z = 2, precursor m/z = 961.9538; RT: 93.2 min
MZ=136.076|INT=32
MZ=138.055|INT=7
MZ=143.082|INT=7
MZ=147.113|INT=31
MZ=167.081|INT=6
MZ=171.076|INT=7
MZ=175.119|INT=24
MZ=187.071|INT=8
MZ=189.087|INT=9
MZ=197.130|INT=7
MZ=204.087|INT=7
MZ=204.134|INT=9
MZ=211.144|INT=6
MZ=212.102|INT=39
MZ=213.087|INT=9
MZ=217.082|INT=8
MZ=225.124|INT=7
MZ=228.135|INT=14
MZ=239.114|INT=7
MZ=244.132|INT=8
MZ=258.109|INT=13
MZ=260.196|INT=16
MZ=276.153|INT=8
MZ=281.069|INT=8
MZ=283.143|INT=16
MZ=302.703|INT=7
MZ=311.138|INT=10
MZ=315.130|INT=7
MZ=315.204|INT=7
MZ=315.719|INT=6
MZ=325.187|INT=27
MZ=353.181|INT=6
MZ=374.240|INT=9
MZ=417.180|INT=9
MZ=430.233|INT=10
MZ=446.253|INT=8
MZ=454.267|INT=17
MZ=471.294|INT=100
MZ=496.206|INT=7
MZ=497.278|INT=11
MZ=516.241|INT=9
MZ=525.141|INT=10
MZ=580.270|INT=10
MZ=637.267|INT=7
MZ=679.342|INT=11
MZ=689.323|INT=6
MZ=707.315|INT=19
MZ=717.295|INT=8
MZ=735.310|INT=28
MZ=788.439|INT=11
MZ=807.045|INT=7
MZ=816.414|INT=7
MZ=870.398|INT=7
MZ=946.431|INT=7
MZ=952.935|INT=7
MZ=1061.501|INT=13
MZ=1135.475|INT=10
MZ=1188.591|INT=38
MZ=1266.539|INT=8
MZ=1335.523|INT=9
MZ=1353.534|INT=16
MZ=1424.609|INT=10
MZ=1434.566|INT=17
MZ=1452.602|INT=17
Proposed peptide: FYGETHPTSDMSVPNLK (prob. 99%)
Calculated mass: 1921.8880 Da
Bond coverage: 8 of 16
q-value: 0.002
Protein match: Putative serine protease K12H4.7 (K12H4.7, P34528)
Taxon: Caenorhabditis elegans
Stretches of unproven order: F1-Y2, G3-H6, P7-D10, M11-S12
Peak identities: {"147.113": "y1", "260.196": "y2", "374.240": "y3", "471.294": "y4", "788.439": "y7", "1188.591": "y11", "311.138": "b2", "735.310": "b6", "1135.475": "b10", "1353.534": "b12", "1452.602": "b13", "454.267": "y4-NH3", "717.295": "b6-H2O", "1335.523": "b12-H2O", "283.143": "a2", "707.315": "a6", "1424.609": "a13", "952.935": "precursor-H2O^2", "171.076": "int. TS-H2O", "187.071": "int. GE", "189.087": "int. TS", "197.130": "int. VP", "212.102": "int. PN", "228.135": "int. NL", "239.114": "int. TH", "325.187": "int. PNL", "136.076": "immonium Y"}

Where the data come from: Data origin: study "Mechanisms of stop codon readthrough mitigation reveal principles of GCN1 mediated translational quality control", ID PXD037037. Species in the dataset: Caenorhabditis elegans and Homo sapiens. The proteins were cleaved with trypsin. Measured on Q Exactive HF (HCD).